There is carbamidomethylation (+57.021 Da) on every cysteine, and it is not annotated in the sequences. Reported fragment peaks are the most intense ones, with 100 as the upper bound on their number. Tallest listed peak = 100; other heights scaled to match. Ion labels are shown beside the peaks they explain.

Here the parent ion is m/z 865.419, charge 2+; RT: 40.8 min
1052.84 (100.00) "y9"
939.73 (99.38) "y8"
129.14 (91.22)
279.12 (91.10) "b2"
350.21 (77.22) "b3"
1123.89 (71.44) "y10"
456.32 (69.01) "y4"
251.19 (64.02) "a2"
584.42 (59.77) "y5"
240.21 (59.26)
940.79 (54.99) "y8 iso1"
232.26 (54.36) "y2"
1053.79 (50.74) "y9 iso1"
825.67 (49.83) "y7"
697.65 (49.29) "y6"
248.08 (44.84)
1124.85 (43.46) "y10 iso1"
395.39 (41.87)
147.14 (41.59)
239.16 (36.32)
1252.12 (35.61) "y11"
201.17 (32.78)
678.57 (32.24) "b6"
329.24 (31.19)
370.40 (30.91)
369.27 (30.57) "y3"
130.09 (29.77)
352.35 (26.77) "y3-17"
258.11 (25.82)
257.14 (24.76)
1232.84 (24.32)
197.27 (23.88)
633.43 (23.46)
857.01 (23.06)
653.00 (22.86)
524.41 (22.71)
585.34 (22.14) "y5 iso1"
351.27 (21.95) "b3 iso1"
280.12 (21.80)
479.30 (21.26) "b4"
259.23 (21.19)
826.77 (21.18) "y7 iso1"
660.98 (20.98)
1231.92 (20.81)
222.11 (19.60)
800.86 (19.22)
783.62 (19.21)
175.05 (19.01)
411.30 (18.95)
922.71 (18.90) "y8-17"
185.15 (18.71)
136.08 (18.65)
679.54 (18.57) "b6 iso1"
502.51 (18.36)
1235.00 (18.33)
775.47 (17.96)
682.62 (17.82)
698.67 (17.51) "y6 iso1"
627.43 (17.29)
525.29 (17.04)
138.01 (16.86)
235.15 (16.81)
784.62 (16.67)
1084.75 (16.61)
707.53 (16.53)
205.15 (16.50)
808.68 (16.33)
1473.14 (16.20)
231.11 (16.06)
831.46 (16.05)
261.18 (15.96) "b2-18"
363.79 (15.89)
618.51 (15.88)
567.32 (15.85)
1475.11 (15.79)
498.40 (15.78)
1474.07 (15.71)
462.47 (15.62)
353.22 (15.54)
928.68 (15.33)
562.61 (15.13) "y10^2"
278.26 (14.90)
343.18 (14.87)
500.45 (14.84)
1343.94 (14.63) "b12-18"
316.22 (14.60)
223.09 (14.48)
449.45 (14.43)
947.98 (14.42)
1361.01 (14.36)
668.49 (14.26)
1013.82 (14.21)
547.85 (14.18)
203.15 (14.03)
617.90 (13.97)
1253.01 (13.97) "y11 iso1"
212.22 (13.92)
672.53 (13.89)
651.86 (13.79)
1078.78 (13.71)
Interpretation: DYAEQALNQLQSHGR [0.99]
Mods: none
Calculated mass: 1728.8180 Da
Matched intensity: 46%
Backbone bonds with an ion: 12 of 14
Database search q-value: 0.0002
Order taken from the database: D1-Y2, G14-R15

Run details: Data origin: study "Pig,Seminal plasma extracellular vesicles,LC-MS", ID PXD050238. The biological material was derived from Sus scrofa domesticus. Recorded for this sample: strain: Yorkshire; material: seminal plasma extracellular vesicles; extract: ultracentrifugation-isolated vesicles, urea lysis, FASP trypsin digest. Enzymatic digestion was performed using trypsin. Fragmentation was carried out by HCD, with Orbitrap Fusion as the instrument. Fragments were measured at unit resolution, so match them within 0.5 m/z.